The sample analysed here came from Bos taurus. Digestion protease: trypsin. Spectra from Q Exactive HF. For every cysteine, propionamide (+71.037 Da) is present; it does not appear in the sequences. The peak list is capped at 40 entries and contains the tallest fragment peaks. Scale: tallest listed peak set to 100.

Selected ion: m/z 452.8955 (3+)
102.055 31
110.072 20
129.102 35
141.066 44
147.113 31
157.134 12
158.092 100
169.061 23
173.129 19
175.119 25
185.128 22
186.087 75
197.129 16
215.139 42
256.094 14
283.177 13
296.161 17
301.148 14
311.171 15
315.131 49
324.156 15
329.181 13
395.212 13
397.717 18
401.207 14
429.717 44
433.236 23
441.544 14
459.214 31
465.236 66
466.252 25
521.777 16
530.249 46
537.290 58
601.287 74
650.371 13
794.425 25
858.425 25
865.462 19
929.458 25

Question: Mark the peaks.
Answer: 175.119 y1, 459.214 y3, 530.249 y4, 601.287 y5, 301.148 y5^2, 401.207 y7^2, 858.425 y8, 429.717 y8^2, 929.458 y9, 465.236 y9^2, 521.777 y10^2, 186.087 b2, 315.131 b3, 466.252 y4-64, 537.290 y5-64, 650.371 y6-64, 794.425 y8-64, 397.717 y8-64^2, 865.462 y9-64, 433.236 y9-64^2, 169.061 b2-17, 158.092 a2, 157.134 int. IA-28, 185.128 int. IA, 329.181 int. IAGS, 102.055 E immonium, 110.072 H immonium

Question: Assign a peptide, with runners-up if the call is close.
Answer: NAEIAGSIAAHM[Oxidation]R (near certain, 99%)